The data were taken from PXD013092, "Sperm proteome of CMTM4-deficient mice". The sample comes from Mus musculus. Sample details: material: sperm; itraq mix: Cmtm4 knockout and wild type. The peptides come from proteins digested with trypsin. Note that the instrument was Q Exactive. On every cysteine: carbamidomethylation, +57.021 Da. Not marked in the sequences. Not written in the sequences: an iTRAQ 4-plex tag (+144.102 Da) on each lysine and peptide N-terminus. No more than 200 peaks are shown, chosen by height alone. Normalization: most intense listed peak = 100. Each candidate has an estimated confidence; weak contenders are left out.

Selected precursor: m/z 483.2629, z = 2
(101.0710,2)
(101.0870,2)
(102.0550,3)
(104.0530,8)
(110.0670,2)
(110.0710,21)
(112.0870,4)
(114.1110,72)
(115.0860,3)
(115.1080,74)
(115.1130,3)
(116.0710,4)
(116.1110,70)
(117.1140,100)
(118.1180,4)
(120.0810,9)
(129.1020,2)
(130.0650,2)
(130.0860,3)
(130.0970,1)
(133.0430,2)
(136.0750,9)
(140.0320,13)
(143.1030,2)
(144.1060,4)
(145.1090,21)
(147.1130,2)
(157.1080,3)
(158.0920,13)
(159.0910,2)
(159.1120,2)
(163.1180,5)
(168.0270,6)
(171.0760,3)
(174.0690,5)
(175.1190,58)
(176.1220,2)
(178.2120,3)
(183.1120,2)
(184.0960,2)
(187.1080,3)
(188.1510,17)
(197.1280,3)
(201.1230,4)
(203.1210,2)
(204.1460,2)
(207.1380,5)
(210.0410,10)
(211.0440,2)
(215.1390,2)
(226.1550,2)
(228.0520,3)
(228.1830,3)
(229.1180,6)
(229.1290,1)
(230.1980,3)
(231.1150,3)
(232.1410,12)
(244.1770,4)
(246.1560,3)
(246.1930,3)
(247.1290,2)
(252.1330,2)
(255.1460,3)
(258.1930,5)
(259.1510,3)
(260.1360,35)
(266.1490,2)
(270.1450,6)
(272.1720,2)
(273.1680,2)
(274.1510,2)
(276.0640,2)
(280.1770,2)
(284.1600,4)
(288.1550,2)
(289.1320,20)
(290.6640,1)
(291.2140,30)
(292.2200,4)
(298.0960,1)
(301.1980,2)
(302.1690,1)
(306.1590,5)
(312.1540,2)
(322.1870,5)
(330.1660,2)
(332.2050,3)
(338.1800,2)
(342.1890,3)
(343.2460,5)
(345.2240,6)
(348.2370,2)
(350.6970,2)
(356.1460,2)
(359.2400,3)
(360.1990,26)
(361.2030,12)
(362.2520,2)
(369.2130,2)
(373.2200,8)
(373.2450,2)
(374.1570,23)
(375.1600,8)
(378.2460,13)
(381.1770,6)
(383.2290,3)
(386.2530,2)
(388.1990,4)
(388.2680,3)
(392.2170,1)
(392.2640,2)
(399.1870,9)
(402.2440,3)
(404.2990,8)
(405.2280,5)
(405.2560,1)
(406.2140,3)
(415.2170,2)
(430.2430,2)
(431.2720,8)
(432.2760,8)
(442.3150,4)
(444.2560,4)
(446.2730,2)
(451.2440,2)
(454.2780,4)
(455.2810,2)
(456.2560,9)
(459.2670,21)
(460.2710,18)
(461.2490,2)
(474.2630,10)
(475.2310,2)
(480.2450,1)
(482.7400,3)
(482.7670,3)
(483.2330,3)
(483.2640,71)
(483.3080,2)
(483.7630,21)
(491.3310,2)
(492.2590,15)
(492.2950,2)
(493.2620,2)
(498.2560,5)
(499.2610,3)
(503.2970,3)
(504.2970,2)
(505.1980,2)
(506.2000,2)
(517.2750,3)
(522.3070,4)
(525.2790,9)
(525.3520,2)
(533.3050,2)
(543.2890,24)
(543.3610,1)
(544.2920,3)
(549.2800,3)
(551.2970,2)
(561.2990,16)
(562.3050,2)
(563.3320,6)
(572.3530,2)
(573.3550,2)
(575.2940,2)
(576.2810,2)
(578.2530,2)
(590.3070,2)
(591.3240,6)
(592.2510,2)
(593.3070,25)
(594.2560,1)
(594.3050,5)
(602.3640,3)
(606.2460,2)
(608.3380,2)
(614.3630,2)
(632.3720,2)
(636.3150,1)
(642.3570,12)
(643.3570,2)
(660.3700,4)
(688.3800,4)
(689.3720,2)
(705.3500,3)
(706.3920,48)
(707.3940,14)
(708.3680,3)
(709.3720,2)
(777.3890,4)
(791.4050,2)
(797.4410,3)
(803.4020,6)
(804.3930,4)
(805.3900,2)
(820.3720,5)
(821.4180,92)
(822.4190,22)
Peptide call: DLTSVMR
Confidence in the match: firm, 99%
Other candidates: -
Modifications: only the fixed ones | Calculated mass: 964.5134 Da | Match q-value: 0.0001 | Protein match: Spectrin beta chain, non-erythrocytic 1 (Sptbn1, Q62261) | Protein positions: 669-675 | Taxon: Mus musculus | Neutral mass: 964.511 Da
What each peak is: M immonium at 104.05, R-17 immonium at 112.09, reporter at 114.11, reporter at 115.11, reporter at 115.11, reporter at 116.11, reporter at 117.11, reporter+i at 118.12, tag ion at 145.11, y1-18 at 157.11, y1-17 at 158.09, y1 at 175.12, y1+i at 176.12, a1 at 232.14, b1 at 260.14, internal-LTS-18 at 284.16, y5-18^2 at 288.16, y2-17 at 289.13, internal-LTS at 302.17, y2 at 306.16, a2 at 345.22, b2 at 373.22, y3-17 at 388.20, y3 at 405.23, a3 at 446.27, b3-18 at 456.26, b3 at 474.26, y4-17 at 475.23, precursor^2 at 483.26, precursor^2+i at 483.76, y4 at 492.26, y4+i at 493.26, a4 at 533.31, b4-18 at 543.29, b4-18+i at 544.29, b4 at 561.30, b4+i at 562.31, y5-18 at 575.29, y5-17 at 576.28, y5 at 593.31, y5+i at 594.31, a5 at 632.37, b5-18 at 642.36, b5-18+i at 643.36, b5 at 660.37, y6-18 at 688.38, y6 at 706.39, y6+i at 707.39, b6 at 791.41